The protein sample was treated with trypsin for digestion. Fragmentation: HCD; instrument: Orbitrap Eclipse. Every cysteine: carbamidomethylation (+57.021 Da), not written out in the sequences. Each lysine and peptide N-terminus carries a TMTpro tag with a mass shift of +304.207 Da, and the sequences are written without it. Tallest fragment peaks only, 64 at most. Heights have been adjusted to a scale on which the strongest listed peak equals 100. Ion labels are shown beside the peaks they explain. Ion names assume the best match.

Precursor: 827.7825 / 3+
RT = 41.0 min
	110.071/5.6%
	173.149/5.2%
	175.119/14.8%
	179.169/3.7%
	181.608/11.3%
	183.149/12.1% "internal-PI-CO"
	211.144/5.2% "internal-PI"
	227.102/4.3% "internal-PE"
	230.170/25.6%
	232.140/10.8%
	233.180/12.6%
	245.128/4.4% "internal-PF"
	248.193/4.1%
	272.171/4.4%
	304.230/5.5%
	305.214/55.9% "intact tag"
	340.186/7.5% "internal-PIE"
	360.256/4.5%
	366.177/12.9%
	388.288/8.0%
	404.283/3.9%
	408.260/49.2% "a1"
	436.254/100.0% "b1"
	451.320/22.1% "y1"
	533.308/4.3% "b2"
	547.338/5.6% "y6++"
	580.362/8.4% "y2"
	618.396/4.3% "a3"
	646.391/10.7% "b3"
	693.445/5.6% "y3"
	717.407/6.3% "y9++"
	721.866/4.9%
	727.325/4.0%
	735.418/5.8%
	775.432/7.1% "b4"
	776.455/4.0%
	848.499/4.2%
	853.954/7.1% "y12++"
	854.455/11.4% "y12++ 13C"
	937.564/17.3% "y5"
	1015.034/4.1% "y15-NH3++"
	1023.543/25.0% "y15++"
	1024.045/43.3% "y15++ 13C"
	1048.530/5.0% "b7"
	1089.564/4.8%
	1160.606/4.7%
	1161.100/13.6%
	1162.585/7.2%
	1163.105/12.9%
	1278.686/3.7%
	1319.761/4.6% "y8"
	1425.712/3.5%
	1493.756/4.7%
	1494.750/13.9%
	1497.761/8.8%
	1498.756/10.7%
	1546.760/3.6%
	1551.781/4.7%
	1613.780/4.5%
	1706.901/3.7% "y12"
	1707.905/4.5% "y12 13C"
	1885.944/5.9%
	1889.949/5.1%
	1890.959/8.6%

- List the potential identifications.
  MPIEGSENPERPFLEK [high]

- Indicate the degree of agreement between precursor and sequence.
  theoretical_mz=827.7816; error=+1.1 ppm.

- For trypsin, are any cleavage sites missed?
  No missed sites.